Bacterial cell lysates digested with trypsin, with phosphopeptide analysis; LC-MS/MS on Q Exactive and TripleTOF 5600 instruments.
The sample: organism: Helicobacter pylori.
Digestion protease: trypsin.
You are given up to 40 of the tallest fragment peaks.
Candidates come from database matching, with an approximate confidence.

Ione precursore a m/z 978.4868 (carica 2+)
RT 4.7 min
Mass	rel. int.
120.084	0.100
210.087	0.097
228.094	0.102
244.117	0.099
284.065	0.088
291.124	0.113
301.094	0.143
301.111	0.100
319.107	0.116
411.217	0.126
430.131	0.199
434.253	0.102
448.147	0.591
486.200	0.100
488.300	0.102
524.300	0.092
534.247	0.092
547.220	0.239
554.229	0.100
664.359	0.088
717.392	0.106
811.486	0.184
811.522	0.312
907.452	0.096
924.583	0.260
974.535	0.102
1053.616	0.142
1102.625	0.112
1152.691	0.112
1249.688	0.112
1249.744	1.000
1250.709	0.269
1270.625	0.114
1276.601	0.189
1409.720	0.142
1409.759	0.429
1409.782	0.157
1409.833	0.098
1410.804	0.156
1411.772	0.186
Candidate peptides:
* [Carbamidomethyl]-C[Carbamidomethyl]TEVC[Carbamidomethyl]PVEIPLAELIR (0.40)
Precursor neutral mass: 1954.959 Da
What each peak is: b2-H2O = 301.094; b2 = 319.107; b3-H2O = 430.131; b3 = 448.147; internal EVC[Carbamidomethyl]P = 486.200; b4 = 547.220; y7 = 811.486; y8 = 924.583; y9 = 1053.616; y10 = 1152.691; y11 = 1249.744; y12 = 1409.782